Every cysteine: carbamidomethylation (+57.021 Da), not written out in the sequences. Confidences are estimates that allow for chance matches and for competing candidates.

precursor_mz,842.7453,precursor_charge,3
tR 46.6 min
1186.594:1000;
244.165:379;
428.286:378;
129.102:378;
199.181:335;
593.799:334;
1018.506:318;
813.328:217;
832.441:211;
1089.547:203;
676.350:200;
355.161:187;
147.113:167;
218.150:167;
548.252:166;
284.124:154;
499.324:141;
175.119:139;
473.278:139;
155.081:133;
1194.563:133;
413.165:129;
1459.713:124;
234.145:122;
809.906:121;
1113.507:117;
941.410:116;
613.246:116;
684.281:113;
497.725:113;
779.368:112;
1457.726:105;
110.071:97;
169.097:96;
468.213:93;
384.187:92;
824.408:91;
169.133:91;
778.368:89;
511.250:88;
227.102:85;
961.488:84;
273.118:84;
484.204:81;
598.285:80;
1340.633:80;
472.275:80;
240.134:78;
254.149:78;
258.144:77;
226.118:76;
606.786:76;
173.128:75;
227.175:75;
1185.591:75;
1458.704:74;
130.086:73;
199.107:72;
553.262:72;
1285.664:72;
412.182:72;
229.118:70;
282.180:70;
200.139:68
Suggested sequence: GAPGEEAEAEKATVPAGEGVSLEEAK - 90%
Mods: none
Protein: Amphiphysin (AMPH, P49418)
Residues: 486-511
Organism: Homo sapiens
Fragment assignments: y1 (147.113), y2 (218.150), y6 (676.350), y8 (832.441), y9 (961.488), y10 (1018.506), y11 (1089.547), y12 (1186.594), y12++ (593.799), y13 (1285.664), b3 (226.118), b5 (412.182), b14 (1340.633), y1-H2O (129.102), y1-NH3 (130.086), y2-H2O (200.139), a5 (384.187), int(PGE) (284.124), int(APGE) (355.161), int(PGEE) (413.165), int(PGEEA) (484.204), int(PAGEGV) (511.250), int(PGEEAE) (613.246)

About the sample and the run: Species sampled: Homo sapiens. Sample details: clinical group: histologically normal; time: adult; material: frontal cortex; extract: basic reversed-phase peptide fractionation; method: basic reversed-phase fractionation, LTQ Orbitrap Elite; fraction: 04. For these spectra the fragmentation method was HCD.